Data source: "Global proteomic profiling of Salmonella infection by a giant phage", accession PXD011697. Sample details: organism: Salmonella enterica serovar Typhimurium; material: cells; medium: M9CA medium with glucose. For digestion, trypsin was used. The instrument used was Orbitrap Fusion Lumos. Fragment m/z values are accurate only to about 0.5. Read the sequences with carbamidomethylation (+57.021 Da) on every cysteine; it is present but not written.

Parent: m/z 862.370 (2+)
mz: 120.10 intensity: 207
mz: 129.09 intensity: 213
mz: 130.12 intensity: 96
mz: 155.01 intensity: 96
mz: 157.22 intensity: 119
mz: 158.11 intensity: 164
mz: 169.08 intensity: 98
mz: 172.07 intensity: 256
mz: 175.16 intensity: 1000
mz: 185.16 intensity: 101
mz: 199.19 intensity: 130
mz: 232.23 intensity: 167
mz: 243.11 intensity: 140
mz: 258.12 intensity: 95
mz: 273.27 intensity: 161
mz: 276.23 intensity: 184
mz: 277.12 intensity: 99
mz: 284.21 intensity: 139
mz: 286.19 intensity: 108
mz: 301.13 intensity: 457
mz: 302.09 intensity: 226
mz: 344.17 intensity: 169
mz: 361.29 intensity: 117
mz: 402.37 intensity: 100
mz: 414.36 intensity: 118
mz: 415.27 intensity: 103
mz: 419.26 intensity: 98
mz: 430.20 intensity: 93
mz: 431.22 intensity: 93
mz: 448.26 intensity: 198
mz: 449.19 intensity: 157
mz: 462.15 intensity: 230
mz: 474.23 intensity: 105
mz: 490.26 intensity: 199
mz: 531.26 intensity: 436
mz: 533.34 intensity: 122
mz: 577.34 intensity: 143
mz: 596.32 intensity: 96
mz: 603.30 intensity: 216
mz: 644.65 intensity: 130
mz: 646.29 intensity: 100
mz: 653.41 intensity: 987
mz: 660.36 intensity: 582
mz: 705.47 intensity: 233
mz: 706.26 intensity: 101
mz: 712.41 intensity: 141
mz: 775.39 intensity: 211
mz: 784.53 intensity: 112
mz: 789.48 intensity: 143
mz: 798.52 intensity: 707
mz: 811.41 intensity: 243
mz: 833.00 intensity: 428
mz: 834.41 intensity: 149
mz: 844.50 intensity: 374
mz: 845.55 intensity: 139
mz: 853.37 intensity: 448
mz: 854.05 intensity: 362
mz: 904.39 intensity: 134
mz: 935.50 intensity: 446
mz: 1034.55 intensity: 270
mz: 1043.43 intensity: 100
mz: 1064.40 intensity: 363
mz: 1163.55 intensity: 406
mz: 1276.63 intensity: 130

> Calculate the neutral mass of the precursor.
By the relation M = (m/z − 1.00728) × 2, M is 1722.725 Da.

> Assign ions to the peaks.
* 175.16 = y1
* 361.29 = y3
* 474.23 = y4
* 531.26 = y5
* 660.36 = y6
* 775.39 = y7
* 904.39 = y8
* 596.32 = y10++
* 653.41 = y11++
* 784.53 = y13++
* 419.26 = b3
* 533.34 = b4
* 1064.40 = b8
* 158.11 = y1-NH3
* 344.17 = y3-NH3
* 286.19 = b2-H2O
* 646.29 = b5-H2O
* 129.09 = a1
* 276.23 = a2
* 157.22 = b1 or y1-H2O
* 853.37 = parent-H2O++
* 120.10 = imm. F

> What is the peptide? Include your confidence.
(+42.01)-NFDNMREDEGLADR (85%); something else (15%)

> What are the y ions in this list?
y1, y3, y4, y5, y6, y7, y8, y10, y11 and y13.

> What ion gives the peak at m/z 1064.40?
m/z 1064.40 represents b8, namely the first 8 residues (NFDNMRED), charge 1+.